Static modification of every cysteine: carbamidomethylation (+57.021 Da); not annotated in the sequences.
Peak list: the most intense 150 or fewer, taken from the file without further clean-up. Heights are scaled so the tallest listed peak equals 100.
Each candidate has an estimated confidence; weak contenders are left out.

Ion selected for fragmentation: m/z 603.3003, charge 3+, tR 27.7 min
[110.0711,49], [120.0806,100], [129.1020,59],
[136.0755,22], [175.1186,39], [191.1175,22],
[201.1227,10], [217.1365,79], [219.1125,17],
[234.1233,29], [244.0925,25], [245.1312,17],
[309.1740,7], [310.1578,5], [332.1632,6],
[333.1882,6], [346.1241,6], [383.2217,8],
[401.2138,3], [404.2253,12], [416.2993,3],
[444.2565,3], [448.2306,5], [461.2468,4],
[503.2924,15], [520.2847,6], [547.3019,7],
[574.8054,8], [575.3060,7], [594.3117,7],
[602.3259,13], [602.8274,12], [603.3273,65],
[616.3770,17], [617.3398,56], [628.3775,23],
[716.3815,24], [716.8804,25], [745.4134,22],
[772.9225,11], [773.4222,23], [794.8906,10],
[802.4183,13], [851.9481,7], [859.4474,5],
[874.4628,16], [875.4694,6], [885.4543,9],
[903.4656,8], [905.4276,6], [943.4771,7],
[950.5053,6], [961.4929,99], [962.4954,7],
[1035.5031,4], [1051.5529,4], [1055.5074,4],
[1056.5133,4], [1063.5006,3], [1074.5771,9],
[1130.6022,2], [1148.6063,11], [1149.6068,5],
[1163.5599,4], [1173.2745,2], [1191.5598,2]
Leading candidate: SGFRVPSATCQPFTPR (prob. 99%)
Modified residues: only the fixed ones
Molecular formula: C79H122N24O23S
Calculated monoisotopic mass: 1806.8835 Da
Precursor mass error: -2.5 ppm
Observed mass: 1806.879 Da
Order not fixed by the main ion series: S1-R4, P6-A8, F13-P15
Labelled peaks:
175.1186: y1
520.2847: y4
617.3398: y5
309.1740: y5++
905.4276: y7
448.2306: b4
547.3019: b5
802.4183: b8
903.4656: b9
1063.5006: b10
1191.5598: b11
885.4543: b9-H2O
875.4694: a9
1035.5031: a10
1163.5599: a11
120.0806: immonium F

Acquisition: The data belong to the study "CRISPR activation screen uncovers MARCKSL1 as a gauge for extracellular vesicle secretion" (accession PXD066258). The origin of the sample is Homo sapiens. Protein cleavage by trypsin. Fragmentation by HCD.